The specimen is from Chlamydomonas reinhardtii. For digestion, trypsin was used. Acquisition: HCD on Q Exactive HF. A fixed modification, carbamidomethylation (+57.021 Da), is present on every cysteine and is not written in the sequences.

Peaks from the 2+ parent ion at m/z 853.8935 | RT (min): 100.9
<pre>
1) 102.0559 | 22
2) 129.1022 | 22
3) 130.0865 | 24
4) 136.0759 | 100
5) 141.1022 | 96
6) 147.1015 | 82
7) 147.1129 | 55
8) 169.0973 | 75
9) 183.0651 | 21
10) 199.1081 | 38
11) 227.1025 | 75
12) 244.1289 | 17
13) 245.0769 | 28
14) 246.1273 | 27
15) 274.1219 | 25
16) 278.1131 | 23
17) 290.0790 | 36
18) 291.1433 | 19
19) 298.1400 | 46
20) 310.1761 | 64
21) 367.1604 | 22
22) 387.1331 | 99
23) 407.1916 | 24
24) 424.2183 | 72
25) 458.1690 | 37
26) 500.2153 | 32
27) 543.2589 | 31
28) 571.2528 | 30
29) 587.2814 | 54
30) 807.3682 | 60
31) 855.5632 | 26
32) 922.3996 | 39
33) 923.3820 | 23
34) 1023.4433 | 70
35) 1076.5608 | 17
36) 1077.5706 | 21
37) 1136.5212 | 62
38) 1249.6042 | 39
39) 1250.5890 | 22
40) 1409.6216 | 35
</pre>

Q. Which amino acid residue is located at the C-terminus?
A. K, that is, lysine.

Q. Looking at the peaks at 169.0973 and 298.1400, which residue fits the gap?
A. Between the peaks lies a gap of 129.0427, matching glutamate (E), for which the residue mass is 129.0426.

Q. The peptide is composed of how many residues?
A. The peptide is 14 residues long.

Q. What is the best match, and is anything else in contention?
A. APECLLTDGYYNYK (near certain)

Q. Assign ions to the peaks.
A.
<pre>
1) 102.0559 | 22 Imm-E
2) 129.1022 | 22 y1-H2O
3) 130.0865 | 24 y1-NH3
4) 136.0759 | 100 Imm-Y
5) 141.1022 | 96 a2
6) 147.1015 | 82 ?
7) 147.1129 | 55 y1
8) 169.0973 | 75 b2
9) 183.0651 | 21 ?
10) 199.1081 | 38 int(PE-CO)
11) 227.1025 | 75 int(PE)
12) 244.1289 | 17 ?
13) 245.0769 | 28 ?
14) 246.1273 | 27 int(CL-CO)
15) 274.1219 | 25 int(CL)
16) 278.1131 | 23 int(YN)
17) 290.0790 | 36 int(EC)
18) 291.1433 | 19 ?
19) 298.1400 | 46 b3
20) 310.1761 | 64 y2
21) 367.1604 | 22 ?
22) 387.1331 | 99 int(PEC)
23) 407.1916 | 24 y3-NH3
24) 424.2183 | 72 y3
25) 458.1690 | 37 b4
26) 500.2153 | 32 int(PECL)
27) 543.2589 | 31 a5
28) 571.2528 | 30 b5
29) 587.2814 | 54 y4
30) 807.3682 | 60 y6
31) 855.5632 | 26 ?
32) 922.3996 | 39 y7
33) 923.3820 | 23 ?
34) 1023.4433 | 70 y8
35) 1076.5608 | 17 ?
36) 1077.5706 | 21 ?
37) 1136.5212 | 62 y9
38) 1249.6042 | 39 y10
39) 1250.5890 | 22 ?
40) 1409.6216 | 35 y11
</pre>

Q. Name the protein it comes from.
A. Long flagella protein LF4 (LF4, Q7X678), residues 169 to 182.

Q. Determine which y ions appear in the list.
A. y1, y2, y3, y4, y6, y7, y8, y9, y10 and y11.

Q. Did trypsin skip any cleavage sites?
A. None were missed.

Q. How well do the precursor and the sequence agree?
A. m/z calculated: 853.8902. Resulting error: +3.9 ppm.